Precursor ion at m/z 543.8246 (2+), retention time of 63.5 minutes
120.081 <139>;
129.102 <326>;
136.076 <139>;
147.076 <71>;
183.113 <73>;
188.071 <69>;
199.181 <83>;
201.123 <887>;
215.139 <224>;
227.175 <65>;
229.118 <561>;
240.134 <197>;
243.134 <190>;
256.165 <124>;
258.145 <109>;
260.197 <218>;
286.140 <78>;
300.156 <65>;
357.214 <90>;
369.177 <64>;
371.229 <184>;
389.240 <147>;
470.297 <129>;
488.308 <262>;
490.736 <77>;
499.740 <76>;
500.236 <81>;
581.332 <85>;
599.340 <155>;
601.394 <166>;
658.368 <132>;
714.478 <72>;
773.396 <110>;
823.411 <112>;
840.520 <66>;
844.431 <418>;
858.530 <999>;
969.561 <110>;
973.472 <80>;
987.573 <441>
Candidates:
1. VEGSLIVEKI: 0.99
Calculated mass: 1085.6332 Da | Error: +1.3 ppm | Cleavages seen: 8 of 9 | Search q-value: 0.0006 | Taxon: Homo sapiens | Observed mass: 1085.635 Da | Order taken from the database: K9-I10
Assignments: {"y8": 858.530, "a2": 201.123, "b2": 229.118, "y9": 987.573, "y4": 488.308, "y2": 260.197, "y3-H2O": 371.229, "y5": 601.394, "b6": 599.340, "y3": 389.240, "y4-H2O": 470.297, "y9-H2O": 969.561, "a3": 258.145, "VEK internal": 357.214, "b6-H2O": 581.332, "LI-CO internal": 199.181, "b3": 286.140, "y6": 714.478, "y8-H2O": 840.520, "LI internal": 227.175}

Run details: This one is from Homo sapiens. The sample: extract: HLA-I bound peptides (immunoprecipitation). Keep in mind that nobody digested this sample with a protease before measuring it. The mass spectrometer used was Orbitrap Fusion Lumos, with HCD as the fragmentation method.